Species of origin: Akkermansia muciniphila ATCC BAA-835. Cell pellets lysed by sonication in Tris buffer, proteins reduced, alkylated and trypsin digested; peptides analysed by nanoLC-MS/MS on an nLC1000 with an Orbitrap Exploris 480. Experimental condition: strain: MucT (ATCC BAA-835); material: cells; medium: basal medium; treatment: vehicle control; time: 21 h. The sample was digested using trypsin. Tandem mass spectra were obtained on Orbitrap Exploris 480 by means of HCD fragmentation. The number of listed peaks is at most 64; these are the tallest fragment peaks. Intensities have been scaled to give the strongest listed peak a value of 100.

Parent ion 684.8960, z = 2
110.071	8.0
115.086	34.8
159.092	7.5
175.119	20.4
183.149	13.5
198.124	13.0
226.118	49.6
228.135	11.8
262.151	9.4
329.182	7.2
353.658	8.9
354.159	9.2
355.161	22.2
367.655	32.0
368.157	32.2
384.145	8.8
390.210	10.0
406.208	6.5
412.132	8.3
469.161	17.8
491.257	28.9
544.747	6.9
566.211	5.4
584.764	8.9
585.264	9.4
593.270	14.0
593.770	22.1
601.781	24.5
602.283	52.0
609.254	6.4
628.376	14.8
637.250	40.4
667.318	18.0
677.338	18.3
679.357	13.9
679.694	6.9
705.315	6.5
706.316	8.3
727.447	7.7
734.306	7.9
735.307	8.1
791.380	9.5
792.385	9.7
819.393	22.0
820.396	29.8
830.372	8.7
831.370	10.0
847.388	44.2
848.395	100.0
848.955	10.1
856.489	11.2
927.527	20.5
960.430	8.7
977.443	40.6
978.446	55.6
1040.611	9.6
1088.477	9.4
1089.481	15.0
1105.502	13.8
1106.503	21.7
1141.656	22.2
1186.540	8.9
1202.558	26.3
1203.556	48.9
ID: VQTLAEVPDKIR, probable
Modifications: none | Molecular formula: C60H105N17O19 | Precursor error: +0.1 ppm | Matched intensity: 10% | Bonds covered: 7 of 11 | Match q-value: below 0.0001 | Taxon: Akkermansia muciniphila | Observed mass: 1367.777 Da | Stretches of unproven order: V1-Q2, P8-I11
Fragment matches:
110.071	8.0 n/a
115.086	34.8 n/a
159.092	7.5 n/a
175.119	20.4 y1
183.149	13.5 n/a
198.124	13.0 n/a
226.118	49.6 n/a
228.135	11.8 b2
262.151	9.4 n/a
329.182	7.2 b3
353.658	8.9 n/a
354.159	9.2 n/a
355.161	22.2 n/a
367.655	32.0 n/a
368.157	32.2 n/a
384.145	8.8 n/a
390.210	10.0 n/a
406.208	6.5 n/a
412.132	8.3 n/a
469.161	17.8 n/a
491.257	28.9 n/a
544.747	6.9 n/a
566.211	5.4 n/a
584.764	8.9 n/a
585.264	9.4 n/a
593.270	14.0 n/a
593.770	22.1 n/a
601.781	24.5 n/a
602.283	52.0 n/a
609.254	6.4 n/a
628.376	14.8 y5
637.250	40.4 n/a
667.318	18.0 n/a
677.338	18.3 n/a
679.357	13.9 n/a
679.694	6.9 n/a
705.315	6.5 n/a
706.316	8.3 n/a
727.447	7.7 y6
734.306	7.9 n/a
735.307	8.1 n/a
791.380	9.5 n/a
792.385	9.7 n/a
819.393	22.0 n/a
820.396	29.8 n/a
830.372	8.7 n/a
831.370	10.0 n/a
847.388	44.2 n/a
848.395	100.0 n/a
848.955	10.1 n/a
856.489	11.2 y7
927.527	20.5 y8
960.430	8.7 n/a
977.443	40.6 n/a
978.446	55.6 n/a
1040.611	9.6 y9
1088.477	9.4 n/a
1089.481	15.0 n/a
1105.502	13.8 n/a
1106.503	21.7 n/a
1141.656	22.2 y10
1186.540	8.9 n/a
1202.558	26.3 n/a
1203.556	48.9 n/a
Probably mixed in: GCNHGPAPIPQEGNWTQSR [z=3] - y2 = 262.151, y3 = 390.210, b5 = 469.161, y4 = 491.257, b6 = 566.211, b7 = 637.250, y5 = 677.338, b8 = 734.306, y6 = 791.380, b9 = 847.388, y8 = 977.443, y9 = 1105.502, y10 = 1202.558